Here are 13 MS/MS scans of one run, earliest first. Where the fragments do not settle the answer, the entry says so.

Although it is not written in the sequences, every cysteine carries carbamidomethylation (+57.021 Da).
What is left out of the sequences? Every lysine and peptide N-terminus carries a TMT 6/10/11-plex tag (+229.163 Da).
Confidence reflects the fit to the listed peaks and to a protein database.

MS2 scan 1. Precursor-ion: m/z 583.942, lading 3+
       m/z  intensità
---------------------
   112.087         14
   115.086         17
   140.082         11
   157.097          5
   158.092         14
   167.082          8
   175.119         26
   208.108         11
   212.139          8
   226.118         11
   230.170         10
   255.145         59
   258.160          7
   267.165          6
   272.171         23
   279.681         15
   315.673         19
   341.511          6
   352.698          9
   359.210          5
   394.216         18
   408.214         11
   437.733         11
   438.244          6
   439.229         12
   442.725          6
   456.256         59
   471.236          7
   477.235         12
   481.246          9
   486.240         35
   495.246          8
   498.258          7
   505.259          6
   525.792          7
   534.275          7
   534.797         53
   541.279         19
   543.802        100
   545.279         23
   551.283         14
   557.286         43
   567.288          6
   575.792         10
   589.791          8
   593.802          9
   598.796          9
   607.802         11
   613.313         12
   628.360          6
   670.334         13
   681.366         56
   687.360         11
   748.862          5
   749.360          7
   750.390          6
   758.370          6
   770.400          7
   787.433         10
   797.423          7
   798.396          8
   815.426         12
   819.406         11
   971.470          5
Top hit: ERDGQSS[Phospho]PQPSPR
Confidence: 0.70
Alternative assignments: ERDGQS[Phospho]SPQPSPR (prob. 0.25)
The peaks do not settle the modification site.
Source protein: F-actin-uncapping protein LRRC16A (CARMIL1, Q5VZK9)
Protein positions: 1309-1321
Explained peaks, assuming the first: 112.087 = Imm-R-NH3, 158.092 = y1-NH3, 175.119 = y1, 226.118 = internal PQ, 230.170 = cleaved tag, 255.145 = y2-NH3, 258.160 = b2 2+, 272.171 = y2, 315.673 = b3 2+, 359.210 = b1, 408.214 = b5 2+, 438.244 = y4-H2O, 439.229 = y4-NH3, 442.725 = b6-H2O 2+, 456.256 = y4, 486.240 = b7-H3PO4 2+, 551.283 = p-H3PO4 3+, 567.288 = y5-NH3, 598.796 = b9-H3PO4 2+, 613.313 = b3-NH3, 670.334 = b4-NH3, 681.366 = y6, 687.360 = b4, 750.390 = y7-H3PO4, 798.396 = b5-NH3, 815.426 = b5, 971.470 = b7-H3PO4

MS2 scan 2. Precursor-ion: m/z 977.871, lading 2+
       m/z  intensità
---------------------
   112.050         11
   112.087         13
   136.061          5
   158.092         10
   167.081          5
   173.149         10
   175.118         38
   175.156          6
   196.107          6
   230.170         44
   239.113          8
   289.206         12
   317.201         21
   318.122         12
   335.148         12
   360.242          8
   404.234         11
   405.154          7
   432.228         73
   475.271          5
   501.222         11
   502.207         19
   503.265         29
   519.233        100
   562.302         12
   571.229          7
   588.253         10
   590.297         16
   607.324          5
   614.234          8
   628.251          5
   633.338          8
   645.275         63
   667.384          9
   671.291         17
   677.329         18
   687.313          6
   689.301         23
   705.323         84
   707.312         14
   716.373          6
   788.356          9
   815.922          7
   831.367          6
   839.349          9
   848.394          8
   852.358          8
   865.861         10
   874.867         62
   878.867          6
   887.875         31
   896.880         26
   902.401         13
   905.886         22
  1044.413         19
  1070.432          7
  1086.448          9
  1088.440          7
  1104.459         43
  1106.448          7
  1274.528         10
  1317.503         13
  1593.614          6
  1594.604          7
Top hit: SDASDM[Oxidation]NSDTS[Phospho]PSCR
Confidence: 0.75
Alternative assignments: SDASDM[Oxidation]NS[Phospho]DTSPSCR (prob. 0.20)
The peaks do not settle the modification site.
Source protein: Proline and serine-rich protein 2 (PROSER2, Q86WR7)
Protein positions: 8-22
Explained peaks, assuming the first: 112.087 = Imm-R-NH3, 158.092 = y1-NH3, 175.118 = y1, 230.170 = cleaved tag, 289.206 = a1, 317.201 = b1, 318.122 = y2-NH3, 335.148 = y2, 404.234 = a2, 405.154 = y3-NH3, 432.228 = b2, 475.271 = a3, 501.222 = y4-H2O, 502.207 = y4-NH3, 503.265 = b3, 519.233 = y4, 562.302 = a4, 588.253 = y5-H3PO4, 590.297 = b4, 677.329 = a5, 687.313 = b5-H2O, 689.301 = y6-H3PO4, 705.323 = b5, 788.356 = b6-CH4SO, 852.358 = b6, 902.401 = b7-CH4SO, 1104.459 = b9-CH4SO

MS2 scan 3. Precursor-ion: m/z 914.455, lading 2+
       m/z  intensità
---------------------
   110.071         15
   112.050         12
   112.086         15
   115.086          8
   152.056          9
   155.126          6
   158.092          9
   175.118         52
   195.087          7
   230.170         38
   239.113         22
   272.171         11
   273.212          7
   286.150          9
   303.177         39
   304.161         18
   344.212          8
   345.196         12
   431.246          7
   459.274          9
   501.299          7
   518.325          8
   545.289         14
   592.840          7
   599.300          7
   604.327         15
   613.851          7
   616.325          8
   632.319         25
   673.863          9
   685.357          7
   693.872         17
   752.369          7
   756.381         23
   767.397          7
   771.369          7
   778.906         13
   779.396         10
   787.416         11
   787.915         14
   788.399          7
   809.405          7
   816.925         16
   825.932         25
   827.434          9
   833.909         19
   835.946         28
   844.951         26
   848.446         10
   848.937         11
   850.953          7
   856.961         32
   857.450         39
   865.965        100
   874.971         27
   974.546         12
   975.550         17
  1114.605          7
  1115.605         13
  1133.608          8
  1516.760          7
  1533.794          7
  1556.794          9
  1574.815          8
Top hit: DRDAS[Phospho]PSKEER
Confidence: 0.98
Source protein: Probable ATP-dependent RNA helicase DDX23 (DDX23, Q9BUQ8)
Protein positions: 10-20
Explained peaks: 112.086 = Imm-R-NH3, 158.092 = y1-NH3, 175.118 = y1, 230.170 = cleaved tag, 286.150 = y2-H2O, 304.161 = y2, 345.196 = b1, 501.299 = b2, 599.300 = b3-NH3, 616.325 = b3, 756.381 = b5-H3PO4, 974.546 = y6, 1114.605 = y8-H3PO4

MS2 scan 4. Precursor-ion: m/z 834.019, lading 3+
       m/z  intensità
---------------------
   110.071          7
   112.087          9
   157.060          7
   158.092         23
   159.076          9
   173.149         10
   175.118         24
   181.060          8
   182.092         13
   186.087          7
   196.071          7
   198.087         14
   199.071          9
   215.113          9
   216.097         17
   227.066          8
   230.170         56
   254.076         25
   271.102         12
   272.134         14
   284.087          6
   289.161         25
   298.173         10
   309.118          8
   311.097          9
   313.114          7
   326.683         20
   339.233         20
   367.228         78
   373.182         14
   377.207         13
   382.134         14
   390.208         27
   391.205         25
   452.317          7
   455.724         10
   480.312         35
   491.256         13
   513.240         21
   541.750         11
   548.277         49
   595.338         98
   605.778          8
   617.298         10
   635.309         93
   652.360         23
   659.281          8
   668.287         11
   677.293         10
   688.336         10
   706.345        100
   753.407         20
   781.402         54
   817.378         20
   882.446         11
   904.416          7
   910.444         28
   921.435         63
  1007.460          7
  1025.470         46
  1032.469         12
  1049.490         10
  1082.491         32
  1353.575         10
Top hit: HLDGEEDGS[Phospho]SDQSQASGTTGGR
Confidence: 0.50
Alternative assignments: HLDGEEDGSS[Phospho]DQSQASGTTGGR (prob. 0.50)
The peaks do not settle the modification site.
Source protein: Melanoma-associated antigen D2 (MAGED2, Q9UNF1)
Protein positions: 182-203
Explained peaks, assuming the first: 110.071 = Imm-H, 112.087 = Imm-R-NH3, 158.092 = y1-NH3, 159.076 = internal AS, 175.118 = y1, 198.087 = internal QS-H2O, 215.113 = y2-NH3, 216.097 = internal QS, 230.170 = cleaved tag, 272.134 = y3-NH3, 289.161 = y3, 298.173 = b3 2+, 326.683 = b4 2+, 339.233 = a1, 367.228 = b1, 373.182 = y4-NH3, 390.208 = y4, 391.205 = b5 2+, 452.317 = a2, 455.724 = b6 2+, 480.312 = b2, 491.256 = y5, 513.240 = b7 2+, 541.750 = b8 2+, 548.277 = y6, 595.338 = b3, 617.298 = y7-H2O, 635.309 = y7, 652.360 = b4, 677.293 = b11-H3PO4 2+, 688.336 = y8-H2O, 706.345 = y8, 753.407 = a5, 781.402 = b5, 817.378 = y9-NH3, 882.446 = a6, 904.416 = y10-NH3, 910.444 = b6, 921.435 = y10, 1007.460 = b7-H2O, 1025.470 = b7, 1032.469 = y11-NH3, 1049.490 = y11, 1082.491 = b8, 1353.575 = b11-H3PO4

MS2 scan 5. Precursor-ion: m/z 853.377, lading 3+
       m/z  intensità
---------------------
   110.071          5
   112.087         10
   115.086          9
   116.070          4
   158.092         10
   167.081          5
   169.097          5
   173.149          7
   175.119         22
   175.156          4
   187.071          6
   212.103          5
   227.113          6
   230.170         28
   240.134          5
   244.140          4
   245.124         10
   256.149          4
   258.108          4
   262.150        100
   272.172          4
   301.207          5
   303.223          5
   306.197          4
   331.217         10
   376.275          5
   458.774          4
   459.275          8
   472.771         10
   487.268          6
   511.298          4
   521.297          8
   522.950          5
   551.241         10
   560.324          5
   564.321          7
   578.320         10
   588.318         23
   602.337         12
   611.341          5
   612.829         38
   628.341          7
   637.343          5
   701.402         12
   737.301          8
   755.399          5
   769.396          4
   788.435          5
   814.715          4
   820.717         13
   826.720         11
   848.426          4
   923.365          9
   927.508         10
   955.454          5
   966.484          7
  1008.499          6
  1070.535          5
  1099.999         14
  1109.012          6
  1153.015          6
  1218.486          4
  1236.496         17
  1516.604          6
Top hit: TQEISRPNS[Phospho]PSEGEGESSDSR
Confidence: 0.99
Source protein: Arginine-glutamic acid dipeptide repeats protein (RERE, Q9P2R6)
Protein positions: 671-691
Explained peaks: 112.087 = Imm-R-NH3, 158.092 = y1-NH3, 175.119 = y1, 187.071 = internal EG, 212.103 = internal PN, 230.170 = cleaved tag, 244.140 = y2-H2O, 245.124 = y2-NH3, 258.108 = internal QE, 262.150 = y2, 303.223 = a1, 331.217 = b1, 459.275 = b2, 472.771 = b6 2+, 521.297 = b7 2+, 551.241 = y5, 560.324 = a3, 578.320 = b8 2+, 588.318 = b3, 612.829 = b9-H3PO4 2+, 701.402 = b4, 737.301 = y7, 769.396 = b12-H3PO4 2+, 788.435 = b5, 820.717 = p-H3PO4 3+, 923.365 = y9, 927.508 = b6-NH3, 955.454 = b16-H3PO4 2+, 1099.999 = b19-H3PO4 2+, 1218.486 = y12-H2O, 1236.496 = y12, 1516.604 = y15-H3PO4

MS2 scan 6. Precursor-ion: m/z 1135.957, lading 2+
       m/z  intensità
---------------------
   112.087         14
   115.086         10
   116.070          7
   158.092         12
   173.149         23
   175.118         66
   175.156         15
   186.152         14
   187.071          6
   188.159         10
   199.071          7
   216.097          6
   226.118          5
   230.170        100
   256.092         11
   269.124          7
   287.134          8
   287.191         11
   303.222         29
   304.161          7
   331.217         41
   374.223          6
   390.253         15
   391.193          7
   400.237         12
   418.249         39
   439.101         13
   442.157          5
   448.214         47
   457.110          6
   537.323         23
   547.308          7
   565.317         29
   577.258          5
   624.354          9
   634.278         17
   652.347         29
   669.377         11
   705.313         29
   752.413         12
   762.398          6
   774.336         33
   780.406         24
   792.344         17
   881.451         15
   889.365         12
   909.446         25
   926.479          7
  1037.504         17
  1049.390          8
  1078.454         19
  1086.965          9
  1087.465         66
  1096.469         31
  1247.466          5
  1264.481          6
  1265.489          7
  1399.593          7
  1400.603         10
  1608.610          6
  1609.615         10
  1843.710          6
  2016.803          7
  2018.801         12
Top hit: TSFSQEQSCDS[Phospho]AGEGSER
Confidence: 0.99
Source protein: Rho GTPase-activating protein 12 (ARHGAP12, Q8IWW6)
Protein positions: 191-208
Explained peaks: 112.087 = Imm-R-NH3, 158.092 = y1-NH3, 175.118 = y1, 187.071 = internal GE, 216.097 = internal SQ, 230.170 = cleaved tag, 287.134 = y2-NH3, 303.222 = a1, 304.161 = y2, 331.217 = b1, 390.253 = a2, 391.193 = y3, 400.237 = b2-H2O, 418.249 = b2, 448.214 = y4, 537.323 = a3, 547.308 = b3-H2O, 565.317 = b3, 577.258 = y5, 624.354 = a4, 634.278 = y6, 652.347 = b4, 705.313 = y7, 752.413 = a5, 762.398 = b5-H2O, 774.336 = y8-H3PO4, 780.406 = b5, 881.451 = a6, 889.365 = y9-H3PO4, 909.446 = b6, 1037.504 = b7, 1049.390 = y10-H3PO4, 1086.965 = p-H3PO4 2+, 1264.481 = y12-H3PO4, 1265.489 = y12-H3PO4 13C, 1399.593 = b10, 1400.603 = b10 13C, 1608.610 = y15-H3PO4, 1609.615 = y15-H3PO4 13C

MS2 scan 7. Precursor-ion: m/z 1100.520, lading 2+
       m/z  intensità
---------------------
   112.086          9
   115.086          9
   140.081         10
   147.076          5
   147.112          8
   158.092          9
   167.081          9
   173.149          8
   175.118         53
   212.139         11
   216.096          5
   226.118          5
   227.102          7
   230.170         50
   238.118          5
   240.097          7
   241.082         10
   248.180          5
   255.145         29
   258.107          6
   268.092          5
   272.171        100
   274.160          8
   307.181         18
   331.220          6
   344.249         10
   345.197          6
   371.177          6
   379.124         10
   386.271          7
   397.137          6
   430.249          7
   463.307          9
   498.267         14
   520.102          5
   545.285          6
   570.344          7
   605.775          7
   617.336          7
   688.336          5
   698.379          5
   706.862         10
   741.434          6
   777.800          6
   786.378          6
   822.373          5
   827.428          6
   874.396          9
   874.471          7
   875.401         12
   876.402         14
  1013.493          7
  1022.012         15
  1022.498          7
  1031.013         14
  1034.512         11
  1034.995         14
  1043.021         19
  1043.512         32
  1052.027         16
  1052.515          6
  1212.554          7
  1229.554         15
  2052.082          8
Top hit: RRFS[Phospho]DSEGEETVPEPR
Confidence: 0.55
Alternative assignments: RRFSDS[Phospho]EGEETVPEPR (prob. 0.40)
The peaks do not settle the modification site.
Source protein: Battenin (CLN3, Q13286)
Protein positions: 9-24
Explained peaks, assuming the first: 112.086 = Imm-R-NH3, 158.092 = y1-NH3, 175.118 = y1, 230.170 = cleaved tag, 255.145 = y2-NH3, 272.171 = y2, 386.271 = b1, 498.267 = y4, 698.379 = y6, 827.428 = y7, 1013.493 = y9, 1212.554 = y11-NH3, 1229.554 = y11

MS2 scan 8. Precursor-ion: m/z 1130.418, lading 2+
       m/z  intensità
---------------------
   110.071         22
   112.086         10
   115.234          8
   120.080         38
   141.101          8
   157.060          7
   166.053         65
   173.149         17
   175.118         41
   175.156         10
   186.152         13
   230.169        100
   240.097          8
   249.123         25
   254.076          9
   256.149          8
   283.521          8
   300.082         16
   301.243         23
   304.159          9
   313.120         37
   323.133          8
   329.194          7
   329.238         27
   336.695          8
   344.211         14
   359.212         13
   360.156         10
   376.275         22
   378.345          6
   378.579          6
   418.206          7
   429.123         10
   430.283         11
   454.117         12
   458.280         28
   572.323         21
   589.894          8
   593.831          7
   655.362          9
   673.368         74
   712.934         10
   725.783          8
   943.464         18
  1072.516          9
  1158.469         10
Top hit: VENM[Oxidation]SSNQDGNDS[Phospho]DEFM[Oxidation]
Confidence: 0.50
Alternative assignments: VENM[Oxidation]SS[Phospho]NQDGNDSDEFM[Oxidation] (prob. 0.20); VENM[Oxidation]S[Phospho]SNQDGNDSDEFM[Oxidation] (prob. 0.15)
The peaks do not settle the modification site.
Source protein: Coiled-coil domain-containing protein 25 (CCDC25, Q86WR0)
Protein positions: 192-208
Explained peaks, assuming the first: 120.080 = Imm-F, 166.053 = y1, 230.169 = cleaved tag, 249.123 = y2-CH4SO, 301.243 = a1, 313.120 = y2, 329.238 = b1, 430.283 = a2, 458.280 = b2, 572.323 = b3, 655.362 = b4-CH4SO, 943.464 = b7-CH4SO

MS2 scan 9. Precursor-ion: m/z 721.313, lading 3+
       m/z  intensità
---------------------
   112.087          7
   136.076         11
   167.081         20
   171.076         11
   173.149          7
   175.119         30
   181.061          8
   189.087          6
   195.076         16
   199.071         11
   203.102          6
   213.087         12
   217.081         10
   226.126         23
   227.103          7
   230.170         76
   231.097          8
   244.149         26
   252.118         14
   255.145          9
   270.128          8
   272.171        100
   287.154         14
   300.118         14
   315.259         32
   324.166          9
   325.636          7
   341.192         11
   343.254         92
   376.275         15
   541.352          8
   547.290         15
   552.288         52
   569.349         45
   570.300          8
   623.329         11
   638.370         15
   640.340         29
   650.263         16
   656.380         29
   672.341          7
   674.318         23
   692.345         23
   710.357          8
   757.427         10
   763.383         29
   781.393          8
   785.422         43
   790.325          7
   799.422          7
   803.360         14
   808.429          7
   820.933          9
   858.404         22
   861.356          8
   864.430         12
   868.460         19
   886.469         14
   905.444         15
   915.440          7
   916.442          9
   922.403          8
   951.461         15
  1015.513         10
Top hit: IPESETES[Phospho]TASAPNS[Phospho]PR
Confidence: 0.50
Alternative assignments: IPESETEST[Phospho]ASAPNS[Phospho]PR (prob. 0.40)
The peaks do not settle the modification site.
Source protein: Son of sevenless homolog 1 (SOS1, Q07889)
Protein positions: 1068-1084
Explained peaks, assuming the first: 112.087 = Imm-R-NH3, 175.119 = y1, 189.087 = internal ES-CO, 199.071 = internal ES-H2O, 203.102 = internal ET-CO, 213.087 = internal ET-H2O, 217.081 = internal ES, 227.103 = internal PE, 230.170 = cleaved tag, 231.097 = internal ET, 255.145 = y2-NH3, 272.171 = y2, 315.259 = a1, 325.636 = y5 2+, 341.192 = y3-H3PO4, 343.254 = b1, 541.352 = a3, 552.288 = y5-H3PO4, 569.349 = b3, 623.329 = y6-H3PO4, 638.370 = b4-H2O, 650.263 = y5, 656.380 = b4, 710.357 = y7-H3PO4, 757.427 = a5, 781.393 = y8-H3PO4, 785.422 = b5, 790.325 = y7-H2O, 861.356 = y8-H2O, 868.460 = b6-H2O, 886.469 = b6, 1015.513 = b7

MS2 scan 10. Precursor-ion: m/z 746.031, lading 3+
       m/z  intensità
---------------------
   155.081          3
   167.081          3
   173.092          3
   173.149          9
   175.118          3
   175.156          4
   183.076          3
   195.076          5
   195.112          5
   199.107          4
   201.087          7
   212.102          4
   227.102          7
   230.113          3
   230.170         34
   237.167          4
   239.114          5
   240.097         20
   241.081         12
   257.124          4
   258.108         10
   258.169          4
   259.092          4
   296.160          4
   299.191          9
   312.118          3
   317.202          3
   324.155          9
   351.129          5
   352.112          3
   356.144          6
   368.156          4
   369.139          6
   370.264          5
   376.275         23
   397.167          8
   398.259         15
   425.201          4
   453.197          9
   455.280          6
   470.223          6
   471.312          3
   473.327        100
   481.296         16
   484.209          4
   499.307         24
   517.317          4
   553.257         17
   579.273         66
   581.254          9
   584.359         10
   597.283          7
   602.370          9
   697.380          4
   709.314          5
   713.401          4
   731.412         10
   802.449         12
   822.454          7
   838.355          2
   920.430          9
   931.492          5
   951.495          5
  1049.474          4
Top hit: S[Phospho]VTPPEEQQEAEEPK
Confidence: 0.90
Alternative assignments: SVT[Phospho]PPEEQQEAEEPK (prob. 0.10)
The peaks do not settle the modification site.
Source protein: M-phase inducer phosphatase 2 (CDC25B, P30305)
Protein positions: 353-367
Explained peaks, assuming the first: 173.092 = internal EA-CO, 183.076 = internal EA-H2O, 195.112 = internal PP, 199.107 = internal TP, 201.087 = internal EA, 227.102 = internal PE, 230.113 = internal EQ-CO, 230.170 = cleaved tag, 237.167 = y2 2+, 240.097 = internal EQ-H2O, 241.081 = internal EE-H2O, 257.124 = internal QQ, 258.108 = internal EQ, 259.092 = internal EE, 296.160 = internal TPP, 324.155 = internal PPE, 356.144 = internal PEE, 376.275 = y1, 397.167 = b1, 398.259 = b2-H3PO4, 425.201 = internal TPPE, 453.197 = internal PPEE, 473.327 = y2, 499.307 = b3-H3PO4, 579.273 = b3-H2O, 581.254 = internal PPEEQ, 584.359 = y3-H2O, 597.283 = b3, 602.370 = y3, 709.314 = internal PPEEQQ, 713.401 = y4-H2O, 731.412 = y4, 802.449 = y5, 822.454 = b6-H3PO4, 920.430 = b6, 931.492 = y6, 951.495 = b7-H3PO4, 1049.474 = b7

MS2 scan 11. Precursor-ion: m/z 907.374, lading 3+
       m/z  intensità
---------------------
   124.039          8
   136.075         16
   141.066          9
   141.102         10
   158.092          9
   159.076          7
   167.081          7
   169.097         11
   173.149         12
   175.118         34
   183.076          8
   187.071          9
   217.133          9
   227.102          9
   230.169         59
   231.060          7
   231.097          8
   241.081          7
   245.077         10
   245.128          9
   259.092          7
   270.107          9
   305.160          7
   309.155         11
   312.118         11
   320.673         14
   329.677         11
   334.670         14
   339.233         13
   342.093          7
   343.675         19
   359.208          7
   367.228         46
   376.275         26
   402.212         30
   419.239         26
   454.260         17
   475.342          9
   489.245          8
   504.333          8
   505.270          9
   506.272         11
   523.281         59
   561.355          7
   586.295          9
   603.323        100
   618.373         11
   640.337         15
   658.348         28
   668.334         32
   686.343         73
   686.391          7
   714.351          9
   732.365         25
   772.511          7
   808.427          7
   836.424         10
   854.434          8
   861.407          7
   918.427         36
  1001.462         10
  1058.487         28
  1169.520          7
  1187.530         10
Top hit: HSS[Phospho]YPAGTEDDEGM[Oxidation]GEEPSPFR
Confidence: 0.95
Source protein: Bcl2-associated agonist of cell death (BAD, Q92934)
Protein positions: 73-94
Explained peaks: 136.075 = Imm-Y, 141.066 = internal GT-H2O, 141.102 = internal PA-CO, 158.092 = y1-NH3, 159.076 = internal GT, 169.097 = internal PA, 175.118 = y1, 187.071 = internal EG, 227.102 = internal EP, 230.169 = cleaved tag, 231.060 = internal DD, 231.097 = internal TE, 241.081 = internal EE-H2O, 245.077 = internal ED, 245.128 = y4-NH3 2+, 259.092 = internal EE, 305.160 = y2-NH3, 339.233 = a1, 343.675 = b4-H3PO4 2+, 367.228 = b1, 402.212 = y3-NH3, 419.239 = y3, 454.260 = b2, 489.245 = y4-NH3, 506.272 = y4, 523.281 = b3-H3PO4, 586.295 = y5-NH3, 603.323 = y5, 686.343 = b4-H3PO4, 714.351 = y6-H2O, 732.365 = y6, 854.434 = b6-H3PO4, 861.407 = y7, 918.427 = y8, 1001.462 = y9-CH4SO, 1058.487 = y10-CH4SO, 1187.530 = y11-CH4SO

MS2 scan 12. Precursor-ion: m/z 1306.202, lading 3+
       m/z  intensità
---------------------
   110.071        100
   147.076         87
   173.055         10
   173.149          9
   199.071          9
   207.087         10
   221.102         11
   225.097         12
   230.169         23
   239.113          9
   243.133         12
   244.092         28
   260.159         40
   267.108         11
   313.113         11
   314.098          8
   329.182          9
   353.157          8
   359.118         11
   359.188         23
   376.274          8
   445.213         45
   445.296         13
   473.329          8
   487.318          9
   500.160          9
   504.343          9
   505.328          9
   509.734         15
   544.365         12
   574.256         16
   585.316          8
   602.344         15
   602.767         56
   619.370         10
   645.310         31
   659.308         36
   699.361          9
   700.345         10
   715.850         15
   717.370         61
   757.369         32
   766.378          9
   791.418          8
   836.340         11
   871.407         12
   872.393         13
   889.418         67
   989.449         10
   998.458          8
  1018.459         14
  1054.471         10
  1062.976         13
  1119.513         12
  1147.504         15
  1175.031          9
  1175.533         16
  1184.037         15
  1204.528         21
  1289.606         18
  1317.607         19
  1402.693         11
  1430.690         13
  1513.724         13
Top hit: TRDDGDEEGLLT[Phospho]HSEEELEHS[Phospho]QDTDADDGALQ
Confidence: 0.40
Alternative assignments: TRDDGDEEGLLT[Phospho]HSEEELEHSQDT[Phospho]DADDGALQ (prob. 0.35); TRDDGDEEGLLTHS[Phospho]EEELEHS[Phospho]QDTDADDGALQ (prob. 0.10); TRDDGDEEGLLTHS[Phospho]EEELEHSQDT[Phospho]DADDGALQ (prob. 0.10)
The peaks do not settle the modification site.
Source protein: RNA-binding protein Raly (RALY, Q9UKM9)
Protein positions: 275-306
Explained peaks, assuming the first: 110.071 = Imm-H, 147.076 = y1, 173.055 = internal DG, 207.087 = internal HS-H2O, 225.097 = internal HS, 230.169 = cleaved tag, 239.113 = internal EH-CO, 243.133 = y2-NH3, 244.092 = internal QD, 260.159 = y2, 267.108 = internal EH, 359.118 = internal ADDG, 359.188 = b4 2+, 445.213 = b6 2+, 487.318 = b2, 509.734 = b7 2+, 574.256 = b8 2+, 585.316 = b3-NH3, 602.344 = b3, 602.767 = b9 2+, 659.308 = b10 2+, 699.361 = b4-H2O, 700.345 = b4-NH3, 715.850 = b11 2+, 717.370 = b4, 757.369 = b5-NH3, 871.407 = b6-H2O, 872.393 = b6-NH3, 889.418 = b6, 998.458 = b16-H3PO4 2+, 1018.459 = b7, 1062.976 = b17-H3PO4 2+, 1119.513 = b18-H3PO4 2+, 1147.504 = b8, 1184.037 = b19-H3PO4 2+, 1204.528 = b9, 1289.606 = a10, 1317.607 = b10, 1402.693 = a11, 1430.690 = b11, 1513.724 = b12-H3PO4

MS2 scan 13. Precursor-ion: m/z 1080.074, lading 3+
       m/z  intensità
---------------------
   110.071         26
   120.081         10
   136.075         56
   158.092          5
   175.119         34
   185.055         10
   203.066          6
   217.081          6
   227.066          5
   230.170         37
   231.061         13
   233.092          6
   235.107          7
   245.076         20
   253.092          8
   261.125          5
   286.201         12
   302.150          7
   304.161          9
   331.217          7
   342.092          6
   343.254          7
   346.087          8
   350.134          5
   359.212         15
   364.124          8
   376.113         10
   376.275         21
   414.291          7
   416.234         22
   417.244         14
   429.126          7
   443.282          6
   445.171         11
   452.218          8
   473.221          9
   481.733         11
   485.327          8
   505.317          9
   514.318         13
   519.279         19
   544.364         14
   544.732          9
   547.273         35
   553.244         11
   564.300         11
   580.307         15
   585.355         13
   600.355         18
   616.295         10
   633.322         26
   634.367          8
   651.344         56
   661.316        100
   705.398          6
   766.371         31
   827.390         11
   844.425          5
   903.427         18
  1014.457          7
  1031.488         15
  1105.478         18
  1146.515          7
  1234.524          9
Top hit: EGMNPS[Phospho]YDEYADS[Phospho]DEDQHDAYLER
Confidence: 0.55
Alternative assignments: EGMNPS[Phospho]YDEY[Phospho]ADSDEDQHDAYLER (prob. 0.40)
The peaks do not settle the modification site.
Source protein: FACT complex subunit SSRP1 (SSRP1, Q08945)
Protein positions: 432-455
Explained peaks, assuming the first: 110.071 = Imm-H, 136.075 = Imm-Y, 158.092 = y1-NH3, 175.119 = y1, 217.081 = internal DE-CO, 227.066 = internal DE-H2O, 230.170 = cleaved tag, 235.107 = internal YA, 245.076 = internal DE, 253.092 = internal HD, 304.161 = y2, 331.217 = a1, 350.134 = internal YAD, 359.212 = b1, 416.234 = b2, 417.244 = y3, 452.218 = y7 2+, 519.279 = a3, 547.273 = b3, 580.307 = y4, 633.322 = a4, 651.344 = y5, 661.316 = b4, 766.371 = y6, 827.390 = b6-H3PO4, 903.427 = y7, 1014.457 = y8-NH3, 1031.488 = y8, 1105.478 = b8-H3PO4, 1146.515 = y9, 1234.524 = b9-H3PO4

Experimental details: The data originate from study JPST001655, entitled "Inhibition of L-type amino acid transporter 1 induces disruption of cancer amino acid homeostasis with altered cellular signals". organism=Homo sapiens. Digestion was done with trypsin. Acquired on Q Exactive.